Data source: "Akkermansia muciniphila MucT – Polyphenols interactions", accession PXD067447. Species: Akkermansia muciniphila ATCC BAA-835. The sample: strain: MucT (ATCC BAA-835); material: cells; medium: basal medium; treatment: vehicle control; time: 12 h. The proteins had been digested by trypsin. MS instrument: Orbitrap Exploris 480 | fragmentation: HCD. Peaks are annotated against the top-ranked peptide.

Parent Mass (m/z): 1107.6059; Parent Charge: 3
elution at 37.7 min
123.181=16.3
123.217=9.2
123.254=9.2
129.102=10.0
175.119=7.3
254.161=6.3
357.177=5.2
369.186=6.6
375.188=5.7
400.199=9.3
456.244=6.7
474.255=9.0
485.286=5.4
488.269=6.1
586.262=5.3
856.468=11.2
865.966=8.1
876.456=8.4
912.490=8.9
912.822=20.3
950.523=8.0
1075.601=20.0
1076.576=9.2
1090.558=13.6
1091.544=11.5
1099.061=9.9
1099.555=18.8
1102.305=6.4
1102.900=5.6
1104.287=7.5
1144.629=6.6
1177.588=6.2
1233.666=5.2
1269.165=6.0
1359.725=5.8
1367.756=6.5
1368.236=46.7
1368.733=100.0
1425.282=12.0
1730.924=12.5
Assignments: y1+ +R = 175.12, y7+ = 856.47, y8++ +L = 485.29, b5+ = 474.26, b5-H2O+ = 456.24
Candidate peptides:
1. VSSSLLPTSYHPGIVSHPLHELLPEGIVWR | weak
Measured neutral mass: 3319.796 Da